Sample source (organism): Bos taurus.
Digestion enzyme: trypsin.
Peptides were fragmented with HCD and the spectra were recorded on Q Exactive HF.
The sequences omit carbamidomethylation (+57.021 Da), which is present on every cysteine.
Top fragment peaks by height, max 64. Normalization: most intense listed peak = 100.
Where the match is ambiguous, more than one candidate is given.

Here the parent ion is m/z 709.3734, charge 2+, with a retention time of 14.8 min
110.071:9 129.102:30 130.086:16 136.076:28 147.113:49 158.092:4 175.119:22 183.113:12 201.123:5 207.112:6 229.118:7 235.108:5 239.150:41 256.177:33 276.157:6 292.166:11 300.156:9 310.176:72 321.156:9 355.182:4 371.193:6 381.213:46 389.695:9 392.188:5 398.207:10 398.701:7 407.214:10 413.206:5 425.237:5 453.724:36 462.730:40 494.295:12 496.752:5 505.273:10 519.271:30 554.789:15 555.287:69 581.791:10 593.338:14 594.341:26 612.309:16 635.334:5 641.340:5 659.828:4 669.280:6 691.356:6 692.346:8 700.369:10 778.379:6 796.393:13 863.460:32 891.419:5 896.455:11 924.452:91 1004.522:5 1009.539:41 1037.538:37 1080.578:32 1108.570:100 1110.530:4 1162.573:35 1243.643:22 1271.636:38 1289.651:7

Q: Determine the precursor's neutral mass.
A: 1416.732 Da, calculated as (m/z − 1.00728) × 2.

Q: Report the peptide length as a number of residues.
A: 13 residues.

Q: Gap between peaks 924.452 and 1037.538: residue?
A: Here the gap is 113.086, a match for leucine or isoleucine (L/I) with its residue mass of 113.084.

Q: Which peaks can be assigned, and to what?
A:
147.113	y1
310.176	y2
381.213	y3
494.295	y4
863.460	y8
1162.573	y11
581.791	y11^2
256.177	b2
555.287	b5
612.309	b6
355.182	b7^2
796.393	b8
398.701	b8^2
924.452	b9
462.730	b9^2
1037.538	b10
519.271	b10^2
1108.570	b11
554.789	b11^2
1271.636	b12
129.102	y1-H2O
130.086	y1-NH3
292.166	y2-H2O
239.150	b2-NH3
691.356	b7-H2O
778.379	b8-H2O
389.695	b8-H2O^2
453.724	b9-H2O^2
896.455	a9
1009.539	a10
1080.578	a11
1243.643	a12
700.369	p-H2O^2
207.112	int AY-CO
235.108	int AY
136.076	immonium Y

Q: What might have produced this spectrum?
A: VRPSDGPSQIAYK
Estimated probability: 99%

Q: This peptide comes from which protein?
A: Envoplakin (EVPL, E1B9N6), residues 768 to 780.

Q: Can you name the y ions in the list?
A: y1, y2, y3, y4, y8 and y11.